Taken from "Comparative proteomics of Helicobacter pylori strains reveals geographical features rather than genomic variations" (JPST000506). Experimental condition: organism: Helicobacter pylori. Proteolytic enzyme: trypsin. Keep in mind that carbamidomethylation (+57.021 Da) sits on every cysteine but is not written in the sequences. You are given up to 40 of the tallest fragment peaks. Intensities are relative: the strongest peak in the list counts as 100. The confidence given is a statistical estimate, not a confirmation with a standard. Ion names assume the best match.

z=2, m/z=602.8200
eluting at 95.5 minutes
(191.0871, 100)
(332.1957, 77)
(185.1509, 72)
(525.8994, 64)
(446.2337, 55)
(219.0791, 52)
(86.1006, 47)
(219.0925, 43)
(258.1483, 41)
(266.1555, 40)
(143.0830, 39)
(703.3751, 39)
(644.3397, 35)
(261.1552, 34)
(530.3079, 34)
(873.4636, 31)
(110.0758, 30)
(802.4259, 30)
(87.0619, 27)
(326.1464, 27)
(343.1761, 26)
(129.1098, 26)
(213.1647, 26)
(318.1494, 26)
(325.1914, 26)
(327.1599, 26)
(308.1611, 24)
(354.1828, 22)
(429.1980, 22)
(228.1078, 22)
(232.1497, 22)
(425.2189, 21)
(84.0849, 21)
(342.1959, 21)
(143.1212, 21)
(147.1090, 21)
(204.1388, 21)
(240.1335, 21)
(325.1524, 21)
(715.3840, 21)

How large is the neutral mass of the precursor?
A neutral mass of 1203.625 Da follows from (m/z − 1.00728) × 2.

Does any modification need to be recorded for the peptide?
No, none.

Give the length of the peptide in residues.
It has 13 residues.

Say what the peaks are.
261.1552: y3 | 332.1957: y4 | 446.2337: y5 | 703.3751: y8 | 802.4259: y9 | 219.0791: b2 | 873.4636: b9 | 191.0871: a2

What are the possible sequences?
  SMLAVTGVNAGGK, 99%

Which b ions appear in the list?
b2 and b9.